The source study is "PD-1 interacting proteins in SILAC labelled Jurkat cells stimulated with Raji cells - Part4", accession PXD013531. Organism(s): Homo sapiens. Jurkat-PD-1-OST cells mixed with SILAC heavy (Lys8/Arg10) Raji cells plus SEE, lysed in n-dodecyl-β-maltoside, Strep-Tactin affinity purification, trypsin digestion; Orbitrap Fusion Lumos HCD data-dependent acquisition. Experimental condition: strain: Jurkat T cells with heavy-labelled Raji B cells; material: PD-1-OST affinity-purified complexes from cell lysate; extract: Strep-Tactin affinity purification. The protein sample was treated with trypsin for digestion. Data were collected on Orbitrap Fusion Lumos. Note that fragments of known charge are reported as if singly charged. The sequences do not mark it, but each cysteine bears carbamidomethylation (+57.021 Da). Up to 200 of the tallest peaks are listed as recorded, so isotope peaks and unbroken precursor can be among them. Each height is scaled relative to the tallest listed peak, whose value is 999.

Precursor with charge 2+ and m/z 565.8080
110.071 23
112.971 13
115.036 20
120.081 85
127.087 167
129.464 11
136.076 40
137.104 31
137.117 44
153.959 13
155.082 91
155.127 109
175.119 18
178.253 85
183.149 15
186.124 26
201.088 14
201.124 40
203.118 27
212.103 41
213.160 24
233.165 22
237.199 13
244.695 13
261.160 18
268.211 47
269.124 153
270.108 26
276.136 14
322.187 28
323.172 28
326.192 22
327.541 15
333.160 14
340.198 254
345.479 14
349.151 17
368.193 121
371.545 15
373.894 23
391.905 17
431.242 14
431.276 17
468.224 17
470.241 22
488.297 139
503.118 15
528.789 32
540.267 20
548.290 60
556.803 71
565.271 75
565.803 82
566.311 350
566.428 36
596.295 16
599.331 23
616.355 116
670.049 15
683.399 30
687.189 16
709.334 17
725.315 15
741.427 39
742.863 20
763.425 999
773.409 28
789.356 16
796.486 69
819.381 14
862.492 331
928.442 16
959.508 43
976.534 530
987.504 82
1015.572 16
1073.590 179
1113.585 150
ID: GPNVFQGYLK(+8), 99%
PTMs: a heavy SILAC label on K10
Calculated mass: 1129.6011 Da
Intensity explained: 66%
Backbone bonds with an ion: 9 of 9
Taxon: Homo sapiens
Precursor neutral mass: 1129.601 Da
Order taken from the database: none
Ion assignments:
120.081  imm. F
127.087  a2
136.076  imm. Y
137.117  y1-H2O
155.082  b2
155.127  y1
212.103  internal-PN
268.211  y2
269.124  b3
276.136  internal-FQ
340.198  a4
349.151  internal-QGY
368.193  b4
431.276  y3
488.297  y4
528.789  y9-NH3++
556.803  parent-H2O++
599.331  y5-NH3
616.355  y5
763.425  y6
862.492  y7
959.508  y8-NH3
976.534  y8
1073.590  y9